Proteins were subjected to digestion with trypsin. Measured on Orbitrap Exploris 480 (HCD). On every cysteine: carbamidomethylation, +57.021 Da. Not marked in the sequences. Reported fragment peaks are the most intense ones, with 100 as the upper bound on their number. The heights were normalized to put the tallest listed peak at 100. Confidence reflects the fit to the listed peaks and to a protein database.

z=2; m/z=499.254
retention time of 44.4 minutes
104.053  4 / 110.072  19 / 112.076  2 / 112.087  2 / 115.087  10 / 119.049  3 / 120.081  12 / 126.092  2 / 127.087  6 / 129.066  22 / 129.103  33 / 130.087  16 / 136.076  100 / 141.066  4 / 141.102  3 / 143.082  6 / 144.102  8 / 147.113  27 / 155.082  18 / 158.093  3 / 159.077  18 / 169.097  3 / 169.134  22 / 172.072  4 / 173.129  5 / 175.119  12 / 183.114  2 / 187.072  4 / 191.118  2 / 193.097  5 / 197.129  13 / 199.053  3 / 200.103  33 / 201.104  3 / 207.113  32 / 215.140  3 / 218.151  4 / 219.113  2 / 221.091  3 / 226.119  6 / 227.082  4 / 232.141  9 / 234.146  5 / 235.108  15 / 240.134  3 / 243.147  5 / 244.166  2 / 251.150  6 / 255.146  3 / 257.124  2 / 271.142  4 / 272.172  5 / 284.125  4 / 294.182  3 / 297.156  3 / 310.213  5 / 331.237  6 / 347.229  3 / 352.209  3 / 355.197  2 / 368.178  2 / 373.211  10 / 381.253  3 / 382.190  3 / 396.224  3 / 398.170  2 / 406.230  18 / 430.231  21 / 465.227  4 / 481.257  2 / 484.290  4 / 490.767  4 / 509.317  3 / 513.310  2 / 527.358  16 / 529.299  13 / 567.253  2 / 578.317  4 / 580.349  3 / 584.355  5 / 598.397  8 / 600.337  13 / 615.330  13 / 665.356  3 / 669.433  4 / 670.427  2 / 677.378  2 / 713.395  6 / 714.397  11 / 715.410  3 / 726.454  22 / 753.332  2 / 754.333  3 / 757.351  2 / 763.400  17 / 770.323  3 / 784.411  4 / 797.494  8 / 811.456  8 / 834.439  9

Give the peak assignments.
147.113 -> y1+ +K; 373.211 -> y3+ +PE; 430.231 -> y4+ +G; 529.299 -> y5+ +V; 600.337 -> y6+ +A; 763.400 -> y7+ +Y; 834.439 -> y8+ +A; 235.108 -> b2+ +YA; 398.170 -> b3+ +Y; 129.103 -> y1-H2O+; 130.087 -> y1-NH3+; 355.197 -> y3-H2O+; 207.113 -> a2+; 284.125 -> internal GPE; 136.076 -> Y immonium

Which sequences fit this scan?
YAYAVGPEK
Assignment confidence: very strong, 99%

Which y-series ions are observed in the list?
y1, y3, y4, y5, y6, y7 and y8.